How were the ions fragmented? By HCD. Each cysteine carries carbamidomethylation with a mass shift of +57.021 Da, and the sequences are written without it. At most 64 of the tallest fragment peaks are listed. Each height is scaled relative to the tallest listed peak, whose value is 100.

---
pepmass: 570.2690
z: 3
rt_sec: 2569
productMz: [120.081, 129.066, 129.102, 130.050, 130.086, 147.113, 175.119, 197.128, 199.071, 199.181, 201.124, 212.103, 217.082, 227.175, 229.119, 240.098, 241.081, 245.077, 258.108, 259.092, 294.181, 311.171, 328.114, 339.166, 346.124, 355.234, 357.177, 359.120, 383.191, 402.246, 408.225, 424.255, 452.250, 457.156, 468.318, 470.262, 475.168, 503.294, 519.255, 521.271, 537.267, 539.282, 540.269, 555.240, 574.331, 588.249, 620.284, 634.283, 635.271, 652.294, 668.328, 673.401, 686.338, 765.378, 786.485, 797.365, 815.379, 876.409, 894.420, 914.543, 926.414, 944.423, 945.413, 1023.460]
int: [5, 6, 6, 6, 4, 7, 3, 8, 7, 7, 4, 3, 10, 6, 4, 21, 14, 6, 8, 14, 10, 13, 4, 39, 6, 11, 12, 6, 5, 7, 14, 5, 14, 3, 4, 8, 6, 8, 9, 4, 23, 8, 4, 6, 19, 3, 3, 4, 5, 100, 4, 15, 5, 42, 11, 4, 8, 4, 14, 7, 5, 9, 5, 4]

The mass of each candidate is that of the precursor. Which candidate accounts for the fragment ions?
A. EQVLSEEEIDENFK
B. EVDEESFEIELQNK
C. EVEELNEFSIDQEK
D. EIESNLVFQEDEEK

Option A.

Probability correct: 0.99
Identified fragments:
120.081 → Imm-F
129.102 → y1-H2O
130.086 → y1-NH3
147.113 → y1
199.071 → int(SE-H2O)
201.124 → int(LS)
217.082 → int(SE)
229.119 → int(ID)
240.098 → b2-H2O
241.081 → b2-NH3
245.077 → int(DE)
258.108 → b2
259.092 → int(EE)
294.181 → y2
328.114 → int(SEE-H2O)
339.166 → b3-H2O
346.124 → int(SEE)
357.177 → b3
359.120 → int(DEN)
383.191 → y6^2
408.225 → y3
452.250 → b4-H2O
470.262 → b4
475.168 → int(SEEE)
519.255 → y4-H2O
537.267 → y4
539.282 → b5-H2O
540.269 → b5-NH3
634.283 → y5-H2O
635.271 → y5-NH3
652.294 → y5
668.328 → b6-H2O
686.338 → b6
765.378 → y6
797.365 → b7-H2O
815.379 → b7
876.409 → y7-H2O
894.420 → y7
926.414 → b8-H2O
944.423 → b8
1023.460 → y8